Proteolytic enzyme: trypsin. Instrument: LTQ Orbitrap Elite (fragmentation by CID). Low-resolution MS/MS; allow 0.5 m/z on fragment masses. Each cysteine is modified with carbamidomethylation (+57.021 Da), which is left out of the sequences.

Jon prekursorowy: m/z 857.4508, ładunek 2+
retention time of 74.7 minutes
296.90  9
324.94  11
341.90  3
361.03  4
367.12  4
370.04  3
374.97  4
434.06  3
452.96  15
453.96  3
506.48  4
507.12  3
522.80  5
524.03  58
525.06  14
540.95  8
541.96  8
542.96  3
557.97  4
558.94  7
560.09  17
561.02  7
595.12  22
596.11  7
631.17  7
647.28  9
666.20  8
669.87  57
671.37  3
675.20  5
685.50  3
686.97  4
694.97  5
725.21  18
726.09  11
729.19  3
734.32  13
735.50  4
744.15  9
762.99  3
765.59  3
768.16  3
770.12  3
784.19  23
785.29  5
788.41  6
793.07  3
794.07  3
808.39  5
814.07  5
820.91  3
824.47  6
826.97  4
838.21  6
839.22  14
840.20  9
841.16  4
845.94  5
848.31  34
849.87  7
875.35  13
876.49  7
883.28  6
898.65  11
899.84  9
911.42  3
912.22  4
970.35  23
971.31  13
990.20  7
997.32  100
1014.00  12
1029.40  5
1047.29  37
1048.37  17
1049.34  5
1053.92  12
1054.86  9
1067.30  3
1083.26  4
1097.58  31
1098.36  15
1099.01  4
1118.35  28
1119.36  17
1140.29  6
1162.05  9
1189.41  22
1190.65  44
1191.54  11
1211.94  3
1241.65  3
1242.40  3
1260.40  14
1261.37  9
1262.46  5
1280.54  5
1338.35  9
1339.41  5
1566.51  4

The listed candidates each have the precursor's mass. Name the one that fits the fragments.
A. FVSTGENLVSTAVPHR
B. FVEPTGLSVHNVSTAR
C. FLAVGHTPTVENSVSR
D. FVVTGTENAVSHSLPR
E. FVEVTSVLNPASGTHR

Answer B: FVEPTGLSVHNVSTAR. The b and y ions that match come to 7 for A, 18 for B, 5 for C, 7 for D and 9 for E.

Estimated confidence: very strong, 99%
Fragment ions: 669.87 -> y13++; 848.31 -> parent-H2O++; 970.35 -> y9; 784.19 -> y15++ or y7; 971.31 -> y9 isotope; 734.32 -> y14++; 647.28 -> y6; 744.15 -> b7; 631.17 -> b6; 1280.54 -> b12; 1241.65 -> y12